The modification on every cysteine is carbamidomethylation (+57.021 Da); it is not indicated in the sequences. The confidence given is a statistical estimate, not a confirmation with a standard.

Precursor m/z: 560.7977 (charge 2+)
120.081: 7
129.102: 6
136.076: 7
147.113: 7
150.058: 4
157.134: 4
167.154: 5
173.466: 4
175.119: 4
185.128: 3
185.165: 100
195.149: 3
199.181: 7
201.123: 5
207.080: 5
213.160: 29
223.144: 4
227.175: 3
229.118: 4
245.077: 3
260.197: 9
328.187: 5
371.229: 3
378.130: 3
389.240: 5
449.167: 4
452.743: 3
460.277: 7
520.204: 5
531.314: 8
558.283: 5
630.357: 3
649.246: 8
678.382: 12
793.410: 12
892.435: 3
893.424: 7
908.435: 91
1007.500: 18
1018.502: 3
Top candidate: LVDDFAAELK, 99%
Calculated monoisotopic mass: 1119.5812 Da
Mass error: -0.3 ppm
Explained intensity: 77%
Bonds covered: 9 of 9
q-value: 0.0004
Precursor neutral mass: 1119.581 Da
Residues the ladder does not order: none
Explained peaks:
m/z 120.081: immonium F
m/z 129.102: y1-H2O
m/z 147.113: y1
m/z 185.165: a2
m/z 195.149: b2-H2O
m/z 213.160: b2
m/z 260.197: y2
m/z 328.187: b3
m/z 371.229: y3-H2O
m/z 378.130: int. DDF
m/z 389.240: y3
m/z 449.167: int. DDFA
m/z 460.277: y4
m/z 531.314: y5
m/z 678.382: y6
m/z 793.410: y7
m/z 908.435: y8
m/z 1007.500: y9

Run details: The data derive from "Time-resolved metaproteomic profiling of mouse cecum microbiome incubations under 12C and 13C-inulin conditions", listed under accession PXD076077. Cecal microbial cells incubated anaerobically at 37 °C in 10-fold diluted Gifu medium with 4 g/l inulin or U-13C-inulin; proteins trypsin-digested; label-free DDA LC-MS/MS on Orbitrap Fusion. Digestion enzyme: trypsin. Which instrument and fragmentation? Orbitrap Fusion and HCD.